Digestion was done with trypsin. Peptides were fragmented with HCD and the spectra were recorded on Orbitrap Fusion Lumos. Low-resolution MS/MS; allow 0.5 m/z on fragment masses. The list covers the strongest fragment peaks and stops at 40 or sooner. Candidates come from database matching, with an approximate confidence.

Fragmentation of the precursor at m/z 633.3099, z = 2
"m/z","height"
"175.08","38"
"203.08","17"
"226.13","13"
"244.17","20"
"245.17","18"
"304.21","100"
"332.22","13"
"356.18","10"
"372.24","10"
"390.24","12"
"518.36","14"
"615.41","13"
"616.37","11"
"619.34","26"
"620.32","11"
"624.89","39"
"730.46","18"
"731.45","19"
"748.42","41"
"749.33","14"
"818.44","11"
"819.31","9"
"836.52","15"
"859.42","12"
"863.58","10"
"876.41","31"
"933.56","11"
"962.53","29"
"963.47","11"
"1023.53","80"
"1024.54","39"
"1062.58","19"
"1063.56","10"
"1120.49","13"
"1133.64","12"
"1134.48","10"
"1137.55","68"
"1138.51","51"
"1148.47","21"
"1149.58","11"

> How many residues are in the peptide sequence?
The peptide is 10 residues long.

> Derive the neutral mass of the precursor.
The neutral mass is 1264.605 Da, from (m/z − 1.00728) × 2.

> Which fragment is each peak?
[(175.08, "y1"), (226.13, "b2-NH3"), (304.21, "y2"), (372.24, "b3-H2O"), (390.24, "b3"), (518.36, "b4 or y4"), (619.34, "y5"), (620.32, "y5 isotope"), (730.46, "b6-H2O or y6-H2O"), (731.45, "b6-NH3 or y6-NH3"), (748.42, "y6"), (749.33, "y6 isotope"), (859.42, "y7-NH3"), (876.41, "y7"), (962.53, "b8"), (963.47, "b8 isotope"), (1023.53, "y8"), (1024.54, "y8 isotope"), (1120.49, "y9-NH3"), (1137.55, "y9"), (1138.51, "y9 isotope")]

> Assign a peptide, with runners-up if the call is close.
KNFQETVDER
Posterior probability: 0.99
Alternative assignments: none close

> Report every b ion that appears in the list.
b3 and b8.

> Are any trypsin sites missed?
1 missed, following K1.